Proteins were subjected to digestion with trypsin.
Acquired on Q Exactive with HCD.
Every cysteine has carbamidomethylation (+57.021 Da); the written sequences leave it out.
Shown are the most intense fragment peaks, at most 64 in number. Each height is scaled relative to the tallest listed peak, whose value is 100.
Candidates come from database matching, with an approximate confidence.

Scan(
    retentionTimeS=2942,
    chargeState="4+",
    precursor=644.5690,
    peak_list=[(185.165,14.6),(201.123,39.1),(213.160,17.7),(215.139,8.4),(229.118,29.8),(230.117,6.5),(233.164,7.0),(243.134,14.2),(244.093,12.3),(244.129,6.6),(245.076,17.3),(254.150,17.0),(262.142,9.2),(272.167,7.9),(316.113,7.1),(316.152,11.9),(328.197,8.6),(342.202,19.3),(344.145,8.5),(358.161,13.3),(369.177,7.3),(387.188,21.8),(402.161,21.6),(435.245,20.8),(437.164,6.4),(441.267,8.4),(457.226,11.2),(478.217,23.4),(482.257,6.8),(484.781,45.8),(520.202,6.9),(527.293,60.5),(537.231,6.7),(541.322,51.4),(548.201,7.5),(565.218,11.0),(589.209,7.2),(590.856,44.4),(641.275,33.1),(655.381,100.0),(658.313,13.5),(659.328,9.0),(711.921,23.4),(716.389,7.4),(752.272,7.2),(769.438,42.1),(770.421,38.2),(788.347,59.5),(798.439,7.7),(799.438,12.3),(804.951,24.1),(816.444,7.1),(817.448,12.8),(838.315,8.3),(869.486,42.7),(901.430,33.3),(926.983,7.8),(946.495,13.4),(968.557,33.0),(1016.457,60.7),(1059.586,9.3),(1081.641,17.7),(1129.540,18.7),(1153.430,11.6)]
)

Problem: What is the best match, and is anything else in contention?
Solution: ASNEYGTDEADIEVIVVDKPGTPR
P(correct): 99%

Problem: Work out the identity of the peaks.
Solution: int(VI-CO) at 185.165; int(DI-CO) at 201.123; int(VI) at 213.160; int(IE-CO) at 215.139; int(DI) at 229.118; int(IE) at 243.134; int(NE) at 244.093; int(DK) at 244.129; int(DE) at 245.076; y2 at 272.167; int(DEA) at 316.113; y6++ at 328.197; int(IEV) at 342.202; int(DIE) at 358.161; b4 at 402.161; y8++ at 435.245; int(YGTD) at 437.164; int(EVIV) at 441.267; int(DIEV) at 457.226; y9++ at 484.781; y5 at 527.293; a5 at 537.231; y10++ at 541.322; b5-NH3 at 548.201; b5 at 565.218; y11++ at 590.856; y6 at 655.381; y13++ at 711.921; y14++ at 769.438; y7 at 770.421; y15++ at 804.951; b8 at 838.315; y8 at 869.486; y17++ at 926.983; y9 at 968.557; b19-NH3++ at 1016.457; y10 at 1081.641; b11 at 1153.430